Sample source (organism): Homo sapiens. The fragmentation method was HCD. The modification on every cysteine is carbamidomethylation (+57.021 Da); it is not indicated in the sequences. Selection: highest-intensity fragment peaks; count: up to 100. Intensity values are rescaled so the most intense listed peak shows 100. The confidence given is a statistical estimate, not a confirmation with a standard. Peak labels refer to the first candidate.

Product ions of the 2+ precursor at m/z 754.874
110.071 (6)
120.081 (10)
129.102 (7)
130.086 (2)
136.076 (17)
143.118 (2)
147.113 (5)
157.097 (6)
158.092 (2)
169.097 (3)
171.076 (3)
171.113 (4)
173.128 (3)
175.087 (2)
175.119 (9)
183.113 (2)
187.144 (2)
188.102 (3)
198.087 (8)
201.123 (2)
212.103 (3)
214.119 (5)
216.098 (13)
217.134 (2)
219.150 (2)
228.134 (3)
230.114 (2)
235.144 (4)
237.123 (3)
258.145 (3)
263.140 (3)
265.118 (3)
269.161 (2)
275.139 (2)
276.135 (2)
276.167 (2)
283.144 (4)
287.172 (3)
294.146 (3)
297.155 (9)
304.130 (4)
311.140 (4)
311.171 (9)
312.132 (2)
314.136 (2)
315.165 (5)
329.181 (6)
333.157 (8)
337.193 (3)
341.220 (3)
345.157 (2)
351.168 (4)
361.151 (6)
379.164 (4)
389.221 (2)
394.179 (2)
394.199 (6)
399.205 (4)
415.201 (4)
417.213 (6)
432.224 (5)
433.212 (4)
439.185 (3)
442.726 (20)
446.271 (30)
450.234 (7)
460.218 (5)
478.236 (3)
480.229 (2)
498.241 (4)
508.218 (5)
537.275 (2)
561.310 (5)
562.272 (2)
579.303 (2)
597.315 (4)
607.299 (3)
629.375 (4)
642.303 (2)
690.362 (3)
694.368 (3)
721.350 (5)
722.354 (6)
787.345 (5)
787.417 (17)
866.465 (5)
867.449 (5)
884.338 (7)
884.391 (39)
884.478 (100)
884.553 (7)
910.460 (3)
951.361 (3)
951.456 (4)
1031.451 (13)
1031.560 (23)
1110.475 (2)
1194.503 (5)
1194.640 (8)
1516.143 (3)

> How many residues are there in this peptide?
Number of residues: 14.

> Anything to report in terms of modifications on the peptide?
The answer is no.

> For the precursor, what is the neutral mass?
1507.733 Da, the result of (m/z minus 1.00728) times 2.

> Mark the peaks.
imm(F): 120.081
a2: 129.102
imm(Y): 136.076
b2: 157.097
y1-17: 158.092
y1: 175.119
int(GGT-18): 198.087
b3: 214.119
int(GGT): 216.098
y2: 276.167
a4: 287.172
b4-18: 297.155
b4: 315.165
int(GGTY): 379.164
y7^2+: 394.199
int(PPED): 439.185
y8^2+: 442.726
y4: 446.271
a5: 450.234
b5-18: 460.218
b5: 478.236
b7: 722.354

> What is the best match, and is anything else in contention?
#1 VGGTYFPPEDGLTR (confidence 0.99)

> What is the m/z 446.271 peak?
That peak, m/z 446.271, is y4: the last 4 residues (GLTR), charge 1+.

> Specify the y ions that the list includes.
y1, y2, y4, y7 and y8.

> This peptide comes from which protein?
Spermatogenesis-associated protein 20 (SPATA20, Q8TB22), residues 178 to 191.